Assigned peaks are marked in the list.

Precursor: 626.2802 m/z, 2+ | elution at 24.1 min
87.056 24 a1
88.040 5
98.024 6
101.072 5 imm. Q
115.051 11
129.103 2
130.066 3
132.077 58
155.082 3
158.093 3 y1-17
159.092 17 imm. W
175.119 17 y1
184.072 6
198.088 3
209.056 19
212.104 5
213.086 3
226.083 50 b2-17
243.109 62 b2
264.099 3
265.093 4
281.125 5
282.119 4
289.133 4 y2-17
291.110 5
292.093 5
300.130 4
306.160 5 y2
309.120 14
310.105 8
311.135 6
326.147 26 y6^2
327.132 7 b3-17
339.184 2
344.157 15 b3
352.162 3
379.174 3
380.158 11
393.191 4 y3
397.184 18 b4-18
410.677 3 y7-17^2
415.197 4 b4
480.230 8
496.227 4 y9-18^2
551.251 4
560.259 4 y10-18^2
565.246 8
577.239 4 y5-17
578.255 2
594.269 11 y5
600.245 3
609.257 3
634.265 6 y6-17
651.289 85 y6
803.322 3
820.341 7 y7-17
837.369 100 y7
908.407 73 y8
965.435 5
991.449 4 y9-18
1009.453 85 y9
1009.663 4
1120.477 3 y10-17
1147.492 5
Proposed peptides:
1. NQTAWGNSSMR (very strong)
Theoretical neutral mass: 1250.5462 Da; Share of listed intensity explained: 73%; Bonds covered: 8 of 10; Protein's organism: Gibberella zeae; Neutral mass: 1250.546 Da; Order not fixed by the main ion series: N1-Q2, N7-S8

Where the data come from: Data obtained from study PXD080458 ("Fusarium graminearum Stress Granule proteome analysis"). The biological material was derived from Fusarium graminearum. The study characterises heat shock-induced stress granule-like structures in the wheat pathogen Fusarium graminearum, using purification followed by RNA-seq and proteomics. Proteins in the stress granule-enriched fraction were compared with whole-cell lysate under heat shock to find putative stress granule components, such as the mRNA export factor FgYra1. Experimental condition: extract: stress granule-enriched fraction. Peptides were produced with trypsin as the protease. Spectra from Q Exactive.